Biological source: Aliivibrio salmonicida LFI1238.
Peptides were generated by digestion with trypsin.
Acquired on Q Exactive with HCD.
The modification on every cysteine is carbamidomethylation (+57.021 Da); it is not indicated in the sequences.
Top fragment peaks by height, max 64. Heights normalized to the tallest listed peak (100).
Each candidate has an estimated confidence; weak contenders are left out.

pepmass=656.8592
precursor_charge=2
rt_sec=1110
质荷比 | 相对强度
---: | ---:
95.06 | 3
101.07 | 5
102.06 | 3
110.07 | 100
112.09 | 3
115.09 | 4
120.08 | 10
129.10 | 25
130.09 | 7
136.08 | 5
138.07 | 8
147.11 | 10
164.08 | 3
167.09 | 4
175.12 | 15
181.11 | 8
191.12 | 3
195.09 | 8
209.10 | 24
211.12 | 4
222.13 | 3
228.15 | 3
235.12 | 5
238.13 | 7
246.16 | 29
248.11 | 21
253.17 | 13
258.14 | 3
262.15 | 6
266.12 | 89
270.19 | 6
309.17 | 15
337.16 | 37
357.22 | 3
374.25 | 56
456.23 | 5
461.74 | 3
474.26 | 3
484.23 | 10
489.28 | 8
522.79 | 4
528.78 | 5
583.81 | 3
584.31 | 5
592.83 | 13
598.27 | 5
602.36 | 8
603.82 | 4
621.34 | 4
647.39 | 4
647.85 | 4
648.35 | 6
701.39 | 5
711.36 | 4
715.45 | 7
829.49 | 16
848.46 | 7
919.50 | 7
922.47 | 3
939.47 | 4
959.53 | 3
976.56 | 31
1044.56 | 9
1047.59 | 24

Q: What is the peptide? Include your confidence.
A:
1. AGHAFNLLDARK 0.99

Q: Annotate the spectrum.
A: 101.07 -> a2; 110.07 -> Imm-H; 112.09 -> Imm-R-NH3; 120.08 -> Imm-F; 129.10 -> y1-H2O; 130.09 -> y1-NH3; 147.11 -> y1; 167.09 -> int(GH-CO); 181.11 -> int(HA-CO); 195.09 -> int(GH); 209.10 -> int(HA); 228.15 -> int(AR); 238.13 -> a3; 248.11 -> b3-H2O; 266.12 -> b3; 309.17 -> a4; 337.16 -> b4; 357.22 -> y3-NH3; 374.25 -> y3; 456.23 -> a5; 484.23 -> b5; 489.28 -> y4; 583.81 -> b11 2+; 584.31 -> y10-NH3 2+; 592.83 -> y10 2+; 598.27 -> b6; 602.36 -> y5; 621.34 -> y11 2+; 647.85 -> precursor-H2O 2+; 648.35 -> precursor-NH3 2+; 711.36 -> b7; 715.45 -> y6; 829.49 -> y7; 939.47 -> b9; 959.53 -> y8-NH3; 976.56 -> y8; 1047.59 -> y9

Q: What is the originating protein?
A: Glycine--tRNA ligase alpha subunit (glyQ, B6EGT2), residues 251 to 262.

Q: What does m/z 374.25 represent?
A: m/z 374.25: y3, the last 3 residues (ARK), charge 1+.